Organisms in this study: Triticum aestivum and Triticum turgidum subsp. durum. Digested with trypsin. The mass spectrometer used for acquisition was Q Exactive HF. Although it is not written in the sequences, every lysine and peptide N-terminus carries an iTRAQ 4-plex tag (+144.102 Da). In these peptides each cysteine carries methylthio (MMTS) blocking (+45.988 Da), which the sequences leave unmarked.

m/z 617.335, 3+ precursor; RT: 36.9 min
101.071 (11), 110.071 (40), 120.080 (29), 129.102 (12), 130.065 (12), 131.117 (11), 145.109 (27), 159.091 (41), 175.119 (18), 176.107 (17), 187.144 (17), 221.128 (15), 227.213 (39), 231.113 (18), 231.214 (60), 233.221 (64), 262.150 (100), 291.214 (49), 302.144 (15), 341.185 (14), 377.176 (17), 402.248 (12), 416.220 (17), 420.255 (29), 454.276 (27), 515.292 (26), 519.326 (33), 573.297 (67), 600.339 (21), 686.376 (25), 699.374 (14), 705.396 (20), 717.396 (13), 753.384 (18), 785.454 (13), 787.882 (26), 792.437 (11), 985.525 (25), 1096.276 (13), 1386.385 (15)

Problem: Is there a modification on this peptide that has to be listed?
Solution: No, there is none to report.

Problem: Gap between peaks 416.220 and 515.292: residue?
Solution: The spacing comes out at 99.072. That corresponds to valine (V), residue mass 99.068.

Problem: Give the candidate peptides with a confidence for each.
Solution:
- AAEVTTQVNSWVEK | high, 99%

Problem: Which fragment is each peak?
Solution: imm(Q) = 101.071 | cleaved tag = 145.109 | imm(W) = 159.091 | y(1) = 291.214 | y(2)-H2O = 402.248 | b(3) = 416.220 | y(2) = 420.255 | b(4) = 515.292 | y(3) = 519.326 | b(6)-H2O = 699.374 | y(4) = 705.396 | b(6) = 717.396 | y(5) = 792.437

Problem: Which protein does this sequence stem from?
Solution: Serpin-Z1A (WZCI, Q41593, Triticum aestivum), residues 138 to 151 (not unique: other genes encoding it, 6).

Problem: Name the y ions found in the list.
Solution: y1, y2, y3, y4 and y5.

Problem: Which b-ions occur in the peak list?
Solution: b3, b4 and b6.

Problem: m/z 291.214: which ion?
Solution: You are looking at y(1) at m/z 291.214, which corresponds to the last residue (K), charge 1+.